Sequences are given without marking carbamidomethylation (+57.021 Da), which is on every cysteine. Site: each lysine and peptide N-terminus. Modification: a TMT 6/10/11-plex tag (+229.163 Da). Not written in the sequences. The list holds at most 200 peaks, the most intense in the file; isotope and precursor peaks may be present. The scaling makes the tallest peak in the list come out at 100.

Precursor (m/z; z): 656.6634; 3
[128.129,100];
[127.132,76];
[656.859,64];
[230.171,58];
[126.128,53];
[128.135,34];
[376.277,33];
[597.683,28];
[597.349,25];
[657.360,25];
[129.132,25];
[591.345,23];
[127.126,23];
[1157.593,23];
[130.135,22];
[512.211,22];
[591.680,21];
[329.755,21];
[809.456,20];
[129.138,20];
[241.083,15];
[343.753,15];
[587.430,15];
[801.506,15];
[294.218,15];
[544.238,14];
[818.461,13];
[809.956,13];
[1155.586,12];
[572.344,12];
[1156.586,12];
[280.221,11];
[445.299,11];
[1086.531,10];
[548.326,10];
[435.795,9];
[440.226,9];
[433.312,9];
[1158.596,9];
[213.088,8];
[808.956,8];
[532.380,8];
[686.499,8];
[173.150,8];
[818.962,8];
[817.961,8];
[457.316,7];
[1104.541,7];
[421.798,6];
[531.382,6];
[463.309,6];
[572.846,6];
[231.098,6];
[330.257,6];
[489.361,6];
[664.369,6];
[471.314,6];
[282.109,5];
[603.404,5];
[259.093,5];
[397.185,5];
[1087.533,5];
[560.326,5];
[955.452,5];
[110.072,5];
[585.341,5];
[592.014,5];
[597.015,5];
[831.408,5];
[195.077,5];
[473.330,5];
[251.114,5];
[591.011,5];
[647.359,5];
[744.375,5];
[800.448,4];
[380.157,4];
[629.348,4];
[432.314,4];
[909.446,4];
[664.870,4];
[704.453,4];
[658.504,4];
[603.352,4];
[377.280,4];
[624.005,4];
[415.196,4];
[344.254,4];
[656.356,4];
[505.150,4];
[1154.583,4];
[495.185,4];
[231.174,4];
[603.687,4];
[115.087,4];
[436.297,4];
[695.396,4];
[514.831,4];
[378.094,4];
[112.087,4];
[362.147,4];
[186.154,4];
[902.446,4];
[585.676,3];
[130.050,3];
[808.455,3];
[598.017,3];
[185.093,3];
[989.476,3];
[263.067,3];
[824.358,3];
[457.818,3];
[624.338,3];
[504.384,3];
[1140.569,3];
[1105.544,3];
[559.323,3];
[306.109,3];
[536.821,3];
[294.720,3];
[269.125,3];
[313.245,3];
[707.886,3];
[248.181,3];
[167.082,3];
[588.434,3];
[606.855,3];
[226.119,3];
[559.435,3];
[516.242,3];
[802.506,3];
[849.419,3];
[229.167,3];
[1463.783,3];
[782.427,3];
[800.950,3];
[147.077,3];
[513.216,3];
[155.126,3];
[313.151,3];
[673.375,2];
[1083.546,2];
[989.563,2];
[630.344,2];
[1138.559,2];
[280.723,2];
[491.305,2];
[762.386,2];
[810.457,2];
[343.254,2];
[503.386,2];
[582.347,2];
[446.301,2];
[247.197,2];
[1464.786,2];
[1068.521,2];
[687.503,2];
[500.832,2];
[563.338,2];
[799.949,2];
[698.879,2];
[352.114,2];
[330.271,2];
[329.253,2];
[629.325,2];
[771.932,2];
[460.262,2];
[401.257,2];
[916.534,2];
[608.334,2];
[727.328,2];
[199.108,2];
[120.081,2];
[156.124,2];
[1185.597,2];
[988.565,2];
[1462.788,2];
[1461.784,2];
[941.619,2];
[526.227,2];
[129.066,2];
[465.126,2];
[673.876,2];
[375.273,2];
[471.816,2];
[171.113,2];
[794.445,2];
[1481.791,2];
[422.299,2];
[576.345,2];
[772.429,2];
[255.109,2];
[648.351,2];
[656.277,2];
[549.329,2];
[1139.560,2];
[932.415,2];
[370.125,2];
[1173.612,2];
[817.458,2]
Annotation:
- 376.277: y1
- 587.430: b1
- 294.218: b1^2+
- 686.499: b2
- 343.753: b2^2+
- 435.795: b4^2+
- 941.619: b5
- 471.314: b5^2+
- 514.831: b6^2+
- 572.344: b7^2+
- 445.299: y2-H3PO4
- 560.326: y3-H3PO4
- 727.328: y4-H3PO4
- 563.338: b7-H2O^2+
- 606.855: b8-H3PO4^2+
- 664.369: b9-H3PO4^2+
- 559.435: a1
- 658.504: a2
- 624.005: p-H3PO4^3+
- 230.171: tag ion
- 126.128: reporter
- 127.126: reporter
- 127.132: reporter
- 128.129: reporter
- 128.135: reporter
- 129.132: reporter
- 129.138: reporter
- 130.135: reporter
- 231.174: tag ion M+1
- 294.720: b1^2+ M+1
- 344.254: b2^2+ M+1
- 377.280: y1 M+1
- 436.297: b4^2+ M+1
- 446.301: y2-H3PO4 M+1
- 471.816: b5^2+ M+1
- 572.846: b7^2+ M+1
- 588.434: b1 M+1
- 624.338: p-H3PO4^3+ M+1
- 664.870: b9-H3PO4^2+ M+1
- 687.503: b2 M+1
Top candidate: KVPSASDS(+79.97)DS(+79.97)K, 90%; KVPSAS(+79.97)DSDS(+79.97)K, 5%
Mods: phosphorylation on S8 and phosphorylation on S10
Formula: C69[13C]12H139N16[15N]3O32P2
Error: +3.1 ppm
Matched intensity: 41%
Bond coverage: 7 of 10
Source protein: Hepatoma-derived growth factor-related protein 2 (Hdgfl2, Q3UMU9)
Organism: Mus musculus
Observed mass: 1966.968 Da
Order not shown by the fragments: P3-S4, S8-S10

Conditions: Species of origin: Mus musculus.